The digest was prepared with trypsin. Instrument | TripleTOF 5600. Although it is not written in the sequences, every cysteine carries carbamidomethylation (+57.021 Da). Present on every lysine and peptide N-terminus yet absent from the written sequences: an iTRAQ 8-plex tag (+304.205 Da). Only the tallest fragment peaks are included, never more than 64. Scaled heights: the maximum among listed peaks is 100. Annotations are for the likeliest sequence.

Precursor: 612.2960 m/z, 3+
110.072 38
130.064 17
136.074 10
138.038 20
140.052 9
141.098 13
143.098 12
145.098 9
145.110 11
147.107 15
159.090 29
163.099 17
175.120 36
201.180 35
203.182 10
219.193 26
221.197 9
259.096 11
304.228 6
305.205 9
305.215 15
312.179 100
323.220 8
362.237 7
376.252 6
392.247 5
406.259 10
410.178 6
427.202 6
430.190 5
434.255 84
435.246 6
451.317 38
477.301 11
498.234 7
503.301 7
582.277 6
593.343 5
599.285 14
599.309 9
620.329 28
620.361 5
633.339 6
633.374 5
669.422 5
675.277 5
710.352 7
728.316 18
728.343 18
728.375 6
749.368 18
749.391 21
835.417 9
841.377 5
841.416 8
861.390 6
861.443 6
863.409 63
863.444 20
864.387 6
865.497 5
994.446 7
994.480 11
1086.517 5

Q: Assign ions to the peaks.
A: y1 at 175.120, y2 at 312.179, y3 at 427.202, y4 at 498.234, y5 at 599.285, y6 at 728.343, y7 at 841.416, y9 at 1086.517, b1 at 434.255, b2 at 620.329, b3 at 749.368, b4 at 863.409, b5 at 994.446, y3-NH3 at 410.178, a1 at 406.259, a4 at 835.417, imm(H) at 110.072, imm(W) at 159.090

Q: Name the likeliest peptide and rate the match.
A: {"EWENMLETADHR": 0.99}

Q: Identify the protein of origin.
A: RCC1-like domain-containing protein (Ahy_B10g104818, A0A444X6I7), residues 572 to 583; number of other genes with the same peptide: 1.

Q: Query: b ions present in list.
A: b1, b2, b3, b4 and b5.

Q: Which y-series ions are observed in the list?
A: y1, y2, y3, y4, y5, y6, y7 and y9.

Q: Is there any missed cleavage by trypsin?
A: No site was missed.